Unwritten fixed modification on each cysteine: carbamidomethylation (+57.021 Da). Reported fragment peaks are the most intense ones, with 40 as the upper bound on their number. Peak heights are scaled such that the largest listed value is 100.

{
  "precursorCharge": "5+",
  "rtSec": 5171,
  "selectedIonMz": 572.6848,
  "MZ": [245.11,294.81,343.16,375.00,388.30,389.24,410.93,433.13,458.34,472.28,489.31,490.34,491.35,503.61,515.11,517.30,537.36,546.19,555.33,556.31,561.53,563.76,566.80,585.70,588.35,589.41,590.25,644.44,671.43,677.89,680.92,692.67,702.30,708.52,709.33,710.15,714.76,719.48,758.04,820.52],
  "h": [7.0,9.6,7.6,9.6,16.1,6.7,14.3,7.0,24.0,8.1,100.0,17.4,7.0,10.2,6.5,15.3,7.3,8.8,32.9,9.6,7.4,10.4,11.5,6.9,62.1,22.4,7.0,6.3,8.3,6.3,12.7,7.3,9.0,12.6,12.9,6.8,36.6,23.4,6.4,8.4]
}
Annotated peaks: 388.30 y3, 489.31 y4, 245.11 y4(2+), 588.35 y5, 294.81 y5(2+), 719.48 y6, 820.52 y7, 714.76 b19(3+), 472.28 y4-NH3, 410.93 b7(2+) or y7(2+), 680.92 y18(3+) or b18(3+), 490.34 y4 13C, 589.41 y5 13C
Rank 1: ENHPDVQINLHCHSTTGVTMVTLQK
Certainty: 90%
Alternative assignments: none close
Mods: only the fixed ones
Elemental formula: C120H195N37O40S2
Calculated monoisotopic mass: 2858.3803 Da
Intensity explained: 55%
Bond coverage: 5 of 24
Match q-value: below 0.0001
Observed mass: 2858.388 Da
Order taken from the database: E1-V18, L23-K25

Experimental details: Taxonomy: Cutibacterium granulosum DSM 20700. Digestion of the proteins employed trypsin. Mass spectrometer Orbitrap Fusion Lumos, fragmentation CID. Fragment masses are of low resolution, good to about 0.5 m/z.